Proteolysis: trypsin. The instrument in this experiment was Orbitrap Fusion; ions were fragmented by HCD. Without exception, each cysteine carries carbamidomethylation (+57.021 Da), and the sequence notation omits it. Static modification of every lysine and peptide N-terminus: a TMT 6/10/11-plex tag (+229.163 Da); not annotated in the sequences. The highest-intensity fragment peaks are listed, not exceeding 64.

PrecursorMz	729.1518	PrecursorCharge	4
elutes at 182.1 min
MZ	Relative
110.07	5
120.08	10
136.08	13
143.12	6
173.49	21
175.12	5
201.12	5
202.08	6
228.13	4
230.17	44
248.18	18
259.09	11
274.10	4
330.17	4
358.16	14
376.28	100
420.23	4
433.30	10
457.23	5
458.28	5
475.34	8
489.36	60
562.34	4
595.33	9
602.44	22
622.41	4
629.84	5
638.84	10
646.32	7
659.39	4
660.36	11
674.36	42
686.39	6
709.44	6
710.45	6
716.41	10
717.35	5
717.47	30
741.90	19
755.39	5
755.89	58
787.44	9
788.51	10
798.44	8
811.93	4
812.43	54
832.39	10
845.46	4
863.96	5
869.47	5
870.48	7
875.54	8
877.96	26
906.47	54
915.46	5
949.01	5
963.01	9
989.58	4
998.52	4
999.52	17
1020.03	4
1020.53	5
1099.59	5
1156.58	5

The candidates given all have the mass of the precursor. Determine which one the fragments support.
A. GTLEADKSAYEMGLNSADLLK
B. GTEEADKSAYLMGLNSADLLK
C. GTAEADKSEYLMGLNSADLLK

B
b and y ions that find a matching peak: 13 for A, 19 for B and 15 for C.

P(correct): 0.99
Identified fragments: 136.08 immonium Y | 202.08 NS internal | 228.13 LN internal | 230.17 tag ion | 259.09 EE internal | 274.10 SAD internal | 376.28 y1 | 489.36 y2 | 595.33 b7(2+) | 602.44 y3 | 629.84 b8-18(2+) | 638.84 b8(2+) | 646.32 b4 | 674.36 b9(2+) | 717.47 y4 | 755.89 b10(2+) | 788.51 y5 | 812.43 b11(2+) | 832.39 b6 | 875.54 y6 | 877.96 b12(2+) | 906.47 b13(2+) | 963.01 b14(2+) | 989.58 y7 | 1020.03 b15(2+) | 1020.53 b15(2+)+i | 1156.58 b18(2+)